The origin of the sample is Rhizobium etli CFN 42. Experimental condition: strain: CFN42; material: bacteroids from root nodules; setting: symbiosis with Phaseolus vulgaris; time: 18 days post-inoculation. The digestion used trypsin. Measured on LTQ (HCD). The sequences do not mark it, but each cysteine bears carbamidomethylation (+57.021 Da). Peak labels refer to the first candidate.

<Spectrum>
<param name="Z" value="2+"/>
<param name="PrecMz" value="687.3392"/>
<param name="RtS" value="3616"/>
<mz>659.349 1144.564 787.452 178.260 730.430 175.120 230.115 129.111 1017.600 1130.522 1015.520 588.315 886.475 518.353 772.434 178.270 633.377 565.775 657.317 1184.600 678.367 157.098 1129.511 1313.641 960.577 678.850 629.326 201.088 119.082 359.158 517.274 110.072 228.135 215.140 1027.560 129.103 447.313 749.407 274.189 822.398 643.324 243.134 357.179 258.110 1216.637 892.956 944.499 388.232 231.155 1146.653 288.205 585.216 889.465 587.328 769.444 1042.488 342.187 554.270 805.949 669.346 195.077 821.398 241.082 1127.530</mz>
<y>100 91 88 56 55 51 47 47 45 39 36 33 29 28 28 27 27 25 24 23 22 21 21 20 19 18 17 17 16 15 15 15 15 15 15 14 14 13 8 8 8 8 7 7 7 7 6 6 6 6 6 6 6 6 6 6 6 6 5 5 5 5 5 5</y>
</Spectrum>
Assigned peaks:
* 175.120 = y1
* 388.232 = y4
* 517.274 = y5
* 588.315 = y6
* 659.349 = y7
* 772.434 = y8
* 886.475 = y9
* 1015.520 = y10
* 1144.564 = y11
* 230.115 = b2
* 359.158 = b3
* 1127.530 = y11-NH3
* 585.216 = b5-NH3
* 357.179 = int ENI
Assignment: TQEENIAAEAAAR (99%)
PTMs: none; Calculated monoisotopic mass: 1372.6583 Da; Mass error: +4.1 ppm; Precursor neutral mass: 1372.664 Da; Order not fixed by the main ion series: T1-Q2